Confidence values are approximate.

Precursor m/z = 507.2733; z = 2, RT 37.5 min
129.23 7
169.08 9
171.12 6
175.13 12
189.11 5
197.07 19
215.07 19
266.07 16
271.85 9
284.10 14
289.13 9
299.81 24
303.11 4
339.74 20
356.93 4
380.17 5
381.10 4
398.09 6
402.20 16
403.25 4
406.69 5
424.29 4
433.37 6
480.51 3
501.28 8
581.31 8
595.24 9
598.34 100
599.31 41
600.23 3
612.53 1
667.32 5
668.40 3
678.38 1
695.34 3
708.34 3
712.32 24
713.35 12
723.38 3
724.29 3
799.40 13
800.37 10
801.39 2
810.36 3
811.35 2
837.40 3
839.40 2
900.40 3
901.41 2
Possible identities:
1. (+42.01)-ATSNPVLNR (secure, 99%)
Intensity explained: 70%
Bonds covered: 8 of 8
Observed mass: 1012.532 Da
Peak assignments: 175.13: y1 | 197.07: b2-H2O | 215.07: b2 | 284.10: b3-H2O | 289.13: y2 | 299.81: y5 2+ | 398.09: b4-H2O | 402.20: y3 | 403.25: y3 isotope | 501.28: y4 | 581.31: y5-NH3 | 595.24: b6-NH3 | 598.34: y5 | 599.31: y5 isotope | 695.34: y6-NH3 | 708.34: b7-NH3 | 712.32: y6 | 713.35: y6 isotope | 799.40: y7 | 839.40: b8 | 900.40: y8 | 901.41: y8 isotope

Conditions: Origin (species): Xenopus laevis. Experimental condition: material: egg extract; extract: biotinylated H3.3 N-terminal tail peptide pull-down, streptavidin beads. Proteolysis was carried out with trypsin. Run on Orbitrap Fusion, fragmented with HCD. Fragments were measured at unit resolution, so match them within 0.5 m/z.